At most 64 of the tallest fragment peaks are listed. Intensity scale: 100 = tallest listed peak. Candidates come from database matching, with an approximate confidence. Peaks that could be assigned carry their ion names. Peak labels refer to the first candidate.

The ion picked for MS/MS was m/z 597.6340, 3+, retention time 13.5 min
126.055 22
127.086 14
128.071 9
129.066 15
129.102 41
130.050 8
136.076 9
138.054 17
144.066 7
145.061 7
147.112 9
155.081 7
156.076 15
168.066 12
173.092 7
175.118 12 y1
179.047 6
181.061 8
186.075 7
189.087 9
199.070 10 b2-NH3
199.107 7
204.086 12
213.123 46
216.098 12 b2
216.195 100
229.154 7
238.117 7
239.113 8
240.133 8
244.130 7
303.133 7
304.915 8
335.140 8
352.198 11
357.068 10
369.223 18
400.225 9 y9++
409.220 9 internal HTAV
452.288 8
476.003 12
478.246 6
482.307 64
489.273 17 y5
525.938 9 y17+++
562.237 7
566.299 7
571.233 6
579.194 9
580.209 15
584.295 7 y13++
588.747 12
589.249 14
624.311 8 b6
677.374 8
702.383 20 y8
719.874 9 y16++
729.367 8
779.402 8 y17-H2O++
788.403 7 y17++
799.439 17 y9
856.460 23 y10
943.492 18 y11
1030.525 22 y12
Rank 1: SQHTAVHSSGPGGVGLGSR (confident)
Precursor error: -1.0 ppm
Share of listed intensity explained: 25%
From protein: Uncharacterized protein (HERILL_LOCUS12053, A0A7R8UZL1)
Position in protein: 84-102
Taxon: Hermetia illucens
Neutral mass: 1789.880 Da
Residues the ladder does not order: S1-Q2, T4-V6, G12-V14, G15-S18

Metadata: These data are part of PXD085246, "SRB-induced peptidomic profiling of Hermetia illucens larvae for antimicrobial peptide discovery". Taxon: Hermetia illucens. No enzymatic digestion preceded the measurement of these peptides. Instrument and fragmentation method: Q Exactive HF-X, HCD.